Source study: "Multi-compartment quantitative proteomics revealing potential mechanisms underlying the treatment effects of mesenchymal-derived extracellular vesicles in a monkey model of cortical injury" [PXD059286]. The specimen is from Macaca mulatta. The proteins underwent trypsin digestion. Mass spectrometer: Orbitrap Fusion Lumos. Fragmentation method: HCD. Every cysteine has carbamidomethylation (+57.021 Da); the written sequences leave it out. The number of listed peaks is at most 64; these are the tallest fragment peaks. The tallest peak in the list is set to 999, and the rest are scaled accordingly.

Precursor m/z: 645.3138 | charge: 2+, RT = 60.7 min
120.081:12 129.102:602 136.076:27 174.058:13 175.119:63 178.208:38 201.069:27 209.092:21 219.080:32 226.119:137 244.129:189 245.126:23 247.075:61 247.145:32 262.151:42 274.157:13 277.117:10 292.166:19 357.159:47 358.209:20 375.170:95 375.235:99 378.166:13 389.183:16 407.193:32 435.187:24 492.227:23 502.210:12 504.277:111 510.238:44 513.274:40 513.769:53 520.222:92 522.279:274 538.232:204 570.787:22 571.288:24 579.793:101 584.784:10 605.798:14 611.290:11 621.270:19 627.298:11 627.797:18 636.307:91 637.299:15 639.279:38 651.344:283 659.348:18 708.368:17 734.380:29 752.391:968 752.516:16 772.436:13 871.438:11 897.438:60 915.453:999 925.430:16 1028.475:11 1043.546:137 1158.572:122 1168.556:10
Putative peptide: MDKYTFELSR, probability 99%
Mods: none
Molecular formula: C57H88N14O18S
Backbone bonds with an ion: 9 of 9
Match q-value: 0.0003
Species: Macaca mulatta
Observed mass: 1288.613 Da
Specificity: one end was not made by the enzyme
Order not fixed by the main ion series: none
Fragment ions:
m/z 175.119: y1
m/z 262.151: y2
m/z 375.235: y3
m/z 504.277: y4
m/z 651.344: y5
m/z 752.391: y6
m/z 915.453: y7
m/z 1043.546: y8
m/z 522.279: y8^2+
m/z 1158.572: y9
m/z 579.793: y9^2+
m/z 247.075: b2
m/z 375.170: b3
m/z 538.232: b4
m/z 639.279: b5
m/z 1028.475: b8
m/z 245.126: y2-NH3
m/z 358.209: y3-NH3
m/z 734.380: y6-H2O
m/z 897.438: y7-H2O
m/z 513.274: y8-H2O^2+
m/z 513.769: y8-NH3^2+
m/z 570.787: y9-H2O^2+
m/z 357.159: b3-H2O
m/z 520.222: b4-H2O
m/z 621.270: b5-H2O
m/z 219.080: a2
m/z 510.238: a4
m/z 611.290: a5
m/z 636.307: precursor-H2O^2+
m/z 244.129: DK internal
m/z 277.117: FE internal
m/z 292.166: KY internal
m/z 378.166: TFE internal
m/z 407.193: DKY internal
m/z 120.081: imm F
m/z 136.076: imm Y
m/z 571.288: y9-H2O^2+ 13C